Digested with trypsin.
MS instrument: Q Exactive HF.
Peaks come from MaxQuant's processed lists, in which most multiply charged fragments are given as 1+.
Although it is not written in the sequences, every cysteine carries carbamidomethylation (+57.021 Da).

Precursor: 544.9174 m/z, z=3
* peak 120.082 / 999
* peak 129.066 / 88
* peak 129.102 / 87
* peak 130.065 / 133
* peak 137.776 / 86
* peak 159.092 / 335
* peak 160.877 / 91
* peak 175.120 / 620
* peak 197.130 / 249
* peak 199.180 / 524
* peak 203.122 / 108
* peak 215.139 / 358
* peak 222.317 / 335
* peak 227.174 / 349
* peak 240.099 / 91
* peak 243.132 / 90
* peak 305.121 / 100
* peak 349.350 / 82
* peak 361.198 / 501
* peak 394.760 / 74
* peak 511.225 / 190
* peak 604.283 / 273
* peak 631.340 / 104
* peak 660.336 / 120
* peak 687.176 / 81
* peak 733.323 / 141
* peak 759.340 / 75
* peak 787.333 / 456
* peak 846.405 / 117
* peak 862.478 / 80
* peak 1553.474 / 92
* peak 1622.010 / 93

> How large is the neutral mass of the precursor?
1631.730 Da, where the mass equals 3 times (m/z − 1.00728).

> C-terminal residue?
It is arginine (R).

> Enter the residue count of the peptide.
Number of residues: 12.

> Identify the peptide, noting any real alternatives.
[-17.0265]-QQDRFELENEWR - 99%

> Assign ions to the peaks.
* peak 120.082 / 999 [imm. F]
* peak 129.066 / 88 [n/a]
* peak 129.102 / 87 [n/a]
* peak 130.065 / 133 [n/a]
* peak 137.776 / 86 [n/a]
* peak 159.092 / 335 [imm. W]
* peak 160.877 / 91 [n/a]
* peak 175.120 / 620 [y1]
* peak 197.130 / 249 [n/a]
* peak 199.180 / 524 [n/a]
* peak 203.122 / 108 [n/a]
* peak 215.139 / 358 [EL-CO internal]
* peak 222.317 / 335 [n/a]
* peak 227.174 / 349 [n/a]
* peak 240.099 / 91 [b2]
* peak 243.132 / 90 [EL internal]
* peak 305.121 / 100 [n/a]
* peak 349.350 / 82 [n/a]
* peak 361.198 / 501 [y2]
* peak 394.760 / 74 [n/a]
* peak 511.225 / 190 [b4]
* peak 604.283 / 273 [y4]
* peak 631.340 / 104 [n/a]
* peak 660.336 / 120 [n/a]
* peak 687.176 / 81 [n/a]
* peak 733.323 / 141 [y5]
* peak 759.340 / 75 [a6]
* peak 787.333 / 456 [b6]
* peak 846.405 / 117 [y6]
* peak 862.478 / 80 [n/a]
* peak 1553.474 / 92 [n/a]
* peak 1622.010 / 93 [n/a]

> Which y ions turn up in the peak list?
y1, y2, y4, y5 and y6.